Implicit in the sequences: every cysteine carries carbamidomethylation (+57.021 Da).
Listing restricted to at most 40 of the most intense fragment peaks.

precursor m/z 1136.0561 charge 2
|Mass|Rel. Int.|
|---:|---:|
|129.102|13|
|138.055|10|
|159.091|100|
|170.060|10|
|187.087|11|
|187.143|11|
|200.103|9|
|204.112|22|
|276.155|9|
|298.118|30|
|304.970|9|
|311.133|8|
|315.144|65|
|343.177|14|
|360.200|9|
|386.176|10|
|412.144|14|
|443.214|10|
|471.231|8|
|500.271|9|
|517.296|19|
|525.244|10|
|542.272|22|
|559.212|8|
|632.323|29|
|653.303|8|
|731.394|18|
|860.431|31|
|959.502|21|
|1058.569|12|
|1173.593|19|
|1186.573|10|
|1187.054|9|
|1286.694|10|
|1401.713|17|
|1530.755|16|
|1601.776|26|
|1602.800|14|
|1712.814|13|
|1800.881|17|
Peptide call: GVWQAQAEDLDVVEVDQLEK
Confidence: 99%
Theoretical neutral mass: 2270.1067 Da; Mass error: -4.0 ppm; Share of listed intensity explained: 74%; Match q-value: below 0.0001; Protein match: Centromere protein X (Cenpx, Q8C4X1); Residues: 50-69; Species: Mus musculus
Annotated peaks:
129.102 a2
159.091 imm. W
200.103 QA internal
276.155 y2
315.144 WQ internal
343.177 b3
443.214 DLDV internal
471.231 b4
500.271 y4-17
517.296 y4
525.244 b5-17
542.272 b5
632.323 y5
653.303 b6-17
731.394 y6
860.431 y7
959.502 y8
1058.569 y9
1173.593 y10
1286.694 y11
1401.713 y12
1530.755 y13
1601.776 y14
1712.814 y15-17
1800.881 y16

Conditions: The sample was prepared from Mus musculus. Sample details: material: male germ cells; fraction: fraction 1. Protease: trypsin. Fragmentation: HCD; instrument: Q Exactive HF.